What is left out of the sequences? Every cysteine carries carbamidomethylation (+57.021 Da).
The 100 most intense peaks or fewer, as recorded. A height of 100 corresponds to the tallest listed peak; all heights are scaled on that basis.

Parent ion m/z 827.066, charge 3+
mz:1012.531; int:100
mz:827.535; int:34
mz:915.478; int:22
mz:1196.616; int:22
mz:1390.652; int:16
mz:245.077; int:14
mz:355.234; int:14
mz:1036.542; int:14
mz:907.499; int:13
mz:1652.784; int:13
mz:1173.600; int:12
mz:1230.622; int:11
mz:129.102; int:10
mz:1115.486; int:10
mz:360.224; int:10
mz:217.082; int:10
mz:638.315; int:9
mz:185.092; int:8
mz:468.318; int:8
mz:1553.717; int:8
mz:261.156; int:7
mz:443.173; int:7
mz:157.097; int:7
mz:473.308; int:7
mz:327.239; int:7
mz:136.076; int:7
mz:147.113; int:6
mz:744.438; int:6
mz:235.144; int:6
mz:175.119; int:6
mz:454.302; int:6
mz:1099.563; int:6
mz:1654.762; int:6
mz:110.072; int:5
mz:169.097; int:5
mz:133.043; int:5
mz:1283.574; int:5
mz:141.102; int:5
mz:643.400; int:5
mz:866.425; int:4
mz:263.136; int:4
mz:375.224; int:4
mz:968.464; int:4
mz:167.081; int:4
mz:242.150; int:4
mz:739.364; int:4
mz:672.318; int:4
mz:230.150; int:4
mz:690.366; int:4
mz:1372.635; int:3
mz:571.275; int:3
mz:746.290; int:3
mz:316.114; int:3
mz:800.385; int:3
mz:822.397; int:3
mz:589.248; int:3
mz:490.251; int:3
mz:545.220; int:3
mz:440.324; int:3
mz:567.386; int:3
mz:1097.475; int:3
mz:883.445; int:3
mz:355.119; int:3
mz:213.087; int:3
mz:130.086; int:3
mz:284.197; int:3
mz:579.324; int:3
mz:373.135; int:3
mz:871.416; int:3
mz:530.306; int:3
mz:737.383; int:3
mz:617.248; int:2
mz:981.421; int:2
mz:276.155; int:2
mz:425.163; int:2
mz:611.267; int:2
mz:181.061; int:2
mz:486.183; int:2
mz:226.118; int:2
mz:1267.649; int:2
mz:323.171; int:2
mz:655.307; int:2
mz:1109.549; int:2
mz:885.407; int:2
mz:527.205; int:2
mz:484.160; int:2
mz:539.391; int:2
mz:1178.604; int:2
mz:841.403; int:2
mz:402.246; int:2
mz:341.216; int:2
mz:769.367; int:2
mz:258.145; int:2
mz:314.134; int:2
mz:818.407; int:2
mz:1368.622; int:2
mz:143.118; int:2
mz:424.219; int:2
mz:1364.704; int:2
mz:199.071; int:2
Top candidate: DEAGATKPDTEPAPSPPQTVDVEK
Reliability: 0.99
Other possibilities: none in contention
Modified residues: none
Molecular formula: C105H167N27O42
Theoretical neutral mass: 2478.1762 Da
Matched intensity: 49%
Bond coverage: 15 of 23
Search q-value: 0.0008
Precursor neutral mass: 2478.176 Da
Order taken from the database: D1-E2, A5-T6, K7-E11, P17-Q18, T19-V20
Fragment annotation:
147.113 y1
276.155 y2
375.224 y3
490.251 y4
690.366 y6
915.478 y8
1012.531 y9
1099.563 y10
1196.616 y11
1267.649 y12
1364.704 y13
245.077 b2
316.114 b3
373.135 b4
545.220 b6
1115.486 b11
1283.574 b13
129.102 y1-18
130.086 y1-17
258.145 y2-18
1178.604 y11-18
1109.549 y22-17^2
527.205 b6-18
655.307 b7-18
1097.475 b11-18
217.082 a2
141.102 internal PA-28
157.097 internal PS-28
167.081 internal PS-18
169.097 internal PA
185.092 internal PS
213.087 internal PD
226.118 internal PQ
230.150 internal TK
314.134 internal PDT
323.171 internal PPQ
424.219 internal PPQT
443.173 internal PDTE
611.267 internal PDTEPA
638.315 internal PPQTVD

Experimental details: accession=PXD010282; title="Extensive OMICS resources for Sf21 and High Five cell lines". Species listed for the study: Spodoptera frugiperda and Trichoplusia ni. The protein sample was treated with trypsin for digestion. Where isotope peaks gave a fragment's charge, it was converted to its singly charged m/z.